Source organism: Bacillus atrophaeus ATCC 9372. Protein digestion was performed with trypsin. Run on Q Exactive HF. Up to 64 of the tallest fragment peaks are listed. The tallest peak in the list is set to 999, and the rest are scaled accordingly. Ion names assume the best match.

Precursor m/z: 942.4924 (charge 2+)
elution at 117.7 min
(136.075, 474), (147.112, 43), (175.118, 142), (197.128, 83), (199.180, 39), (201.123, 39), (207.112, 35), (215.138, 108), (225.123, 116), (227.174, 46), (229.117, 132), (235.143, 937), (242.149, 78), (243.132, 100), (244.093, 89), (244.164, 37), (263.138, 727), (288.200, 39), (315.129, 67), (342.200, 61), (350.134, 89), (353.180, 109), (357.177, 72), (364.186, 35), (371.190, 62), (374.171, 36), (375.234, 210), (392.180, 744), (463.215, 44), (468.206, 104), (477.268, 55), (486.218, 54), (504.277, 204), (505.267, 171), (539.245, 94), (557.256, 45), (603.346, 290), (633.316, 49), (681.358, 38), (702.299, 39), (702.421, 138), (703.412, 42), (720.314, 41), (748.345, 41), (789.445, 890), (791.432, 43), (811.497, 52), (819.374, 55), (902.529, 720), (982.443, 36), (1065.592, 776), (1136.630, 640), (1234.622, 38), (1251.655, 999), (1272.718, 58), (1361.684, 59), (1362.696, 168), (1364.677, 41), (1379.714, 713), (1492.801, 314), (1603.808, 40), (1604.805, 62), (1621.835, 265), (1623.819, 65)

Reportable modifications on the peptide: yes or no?
No, none.

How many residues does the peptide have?
The peptide is 16 residues long.

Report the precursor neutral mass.
The expression (m/z − 1.00728) × 2 evaluates to 1882.970 Da.

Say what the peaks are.
y1 (175.118); y2 (288.200); y3 (375.234); y4 (504.277); y5 (603.346); y7 (789.445); y8 (902.529); y9 (1065.592); y10 (1136.630); y11 (1251.655); y12 (1379.714); y13 (1492.801); y14 (1621.835); b2 (263.138); b3 (392.180); b4 (505.267); b5 (633.316); b6 (748.345); b8 (982.443); y11-NH3 (1234.622); y12-H2O^2 (681.358); y14-NH3 (1604.805); b3-H2O (374.171); b12-H2O (1362.696); a2 (235.143); a3 (364.186); a4 (477.268); IS internal (201.123); EL-CO internal (215.138); EL-H2O internal (225.123); VE internal (229.117); LQ internal (242.149); EL internal (243.132); QD internal (244.093); QDA internal (315.129); VEL internal (342.200); DAY internal (350.134); ELQ-H2O internal (353.180); LQD internal (357.177); ELQ internal (371.190); DAYI internal (463.215); ELQD internal (486.218); immonium Y (136.075)

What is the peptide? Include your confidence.
YVELQDAYISVVESLR
Reliability: confident

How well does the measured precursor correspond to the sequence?
The theoretical value, m/z 942.4911, yields a relative error of +1.4 ppm.

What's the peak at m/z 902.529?
m/z 902.529 = y8; the last 8 residues (ISVVESLR), charge 1+.